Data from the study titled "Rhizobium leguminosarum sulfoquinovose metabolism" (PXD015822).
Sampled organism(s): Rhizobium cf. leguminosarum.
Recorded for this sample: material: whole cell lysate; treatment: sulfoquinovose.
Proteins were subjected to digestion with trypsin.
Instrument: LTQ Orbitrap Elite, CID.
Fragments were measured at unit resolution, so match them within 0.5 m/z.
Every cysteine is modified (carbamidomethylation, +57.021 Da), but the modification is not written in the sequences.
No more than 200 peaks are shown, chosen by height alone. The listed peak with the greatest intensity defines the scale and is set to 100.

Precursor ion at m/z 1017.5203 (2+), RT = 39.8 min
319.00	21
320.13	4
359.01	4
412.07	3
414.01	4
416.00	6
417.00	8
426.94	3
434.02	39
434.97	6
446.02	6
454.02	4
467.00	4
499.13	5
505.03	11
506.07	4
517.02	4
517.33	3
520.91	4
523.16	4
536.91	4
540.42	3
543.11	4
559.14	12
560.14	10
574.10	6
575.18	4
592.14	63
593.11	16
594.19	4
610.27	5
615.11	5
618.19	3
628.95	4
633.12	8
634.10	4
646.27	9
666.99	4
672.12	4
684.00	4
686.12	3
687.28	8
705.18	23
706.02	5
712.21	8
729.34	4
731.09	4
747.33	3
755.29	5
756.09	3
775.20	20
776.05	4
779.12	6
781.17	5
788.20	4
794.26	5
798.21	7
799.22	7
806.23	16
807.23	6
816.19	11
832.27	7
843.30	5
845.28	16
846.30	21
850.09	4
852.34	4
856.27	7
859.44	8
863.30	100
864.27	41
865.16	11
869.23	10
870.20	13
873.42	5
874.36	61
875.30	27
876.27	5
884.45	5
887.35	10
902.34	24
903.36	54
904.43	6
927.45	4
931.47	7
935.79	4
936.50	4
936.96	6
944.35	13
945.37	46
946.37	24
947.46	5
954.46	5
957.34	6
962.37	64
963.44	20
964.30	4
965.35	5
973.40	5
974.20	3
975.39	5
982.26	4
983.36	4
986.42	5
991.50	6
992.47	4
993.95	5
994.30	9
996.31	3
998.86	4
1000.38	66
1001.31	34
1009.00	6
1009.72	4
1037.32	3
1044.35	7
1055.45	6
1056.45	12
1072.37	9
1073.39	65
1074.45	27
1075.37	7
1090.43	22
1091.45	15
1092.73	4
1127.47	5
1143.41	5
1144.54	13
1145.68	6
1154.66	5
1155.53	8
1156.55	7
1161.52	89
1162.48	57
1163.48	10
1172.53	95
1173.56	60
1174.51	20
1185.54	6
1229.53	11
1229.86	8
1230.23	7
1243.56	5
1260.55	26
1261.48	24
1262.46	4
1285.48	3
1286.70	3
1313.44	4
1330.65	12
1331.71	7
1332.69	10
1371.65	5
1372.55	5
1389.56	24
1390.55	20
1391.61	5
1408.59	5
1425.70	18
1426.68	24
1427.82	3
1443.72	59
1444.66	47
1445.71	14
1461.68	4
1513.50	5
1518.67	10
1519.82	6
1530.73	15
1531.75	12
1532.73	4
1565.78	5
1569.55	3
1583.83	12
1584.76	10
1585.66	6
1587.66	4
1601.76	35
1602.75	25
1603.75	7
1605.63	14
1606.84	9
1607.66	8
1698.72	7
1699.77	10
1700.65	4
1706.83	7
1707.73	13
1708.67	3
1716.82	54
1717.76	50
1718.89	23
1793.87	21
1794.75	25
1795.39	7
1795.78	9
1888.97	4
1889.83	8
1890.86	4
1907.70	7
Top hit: KISTSEEVAQVGTISANGDK, 0.99
Chemical formula: C84H144N24O34
Intensity explained: 32%
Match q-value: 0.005
Residues the ladder does not order: K1-S5, G18-K20
Interpreted peaks:
319.00 y3
499.13 b5-18
517.33 b5
618.19 a6
646.27 b6
687.28 y7-17
747.33 a7
775.20 b7
776.05 b7 M+1
846.30 a8
856.27 b8-18
874.36 b8
875.30 b8 M+1
927.45 b9-18
945.37 b9
946.37 b9 M+1
1055.45 b10-18
1056.45 b10-17
1073.39 b10
1074.45 b10 M+1
1144.54 a11
1155.53 b11-17
1156.55 b11-17 M+1
1172.53 b11
1173.56 b11 M+1
1229.53 b12
1330.65 b13
1331.71 b13 M+1
1371.65 y14-17
1372.55 y14-17 M+1
1425.70 b14-18
1426.68 b14-17
1427.82 b14-17 M+1
1443.72 b14
1444.66 b14 M+1
1530.73 b15
1531.75 b15 M+1
1583.83 b16-18
1587.66 y16-17
1601.76 b16
1602.75 b16 M+1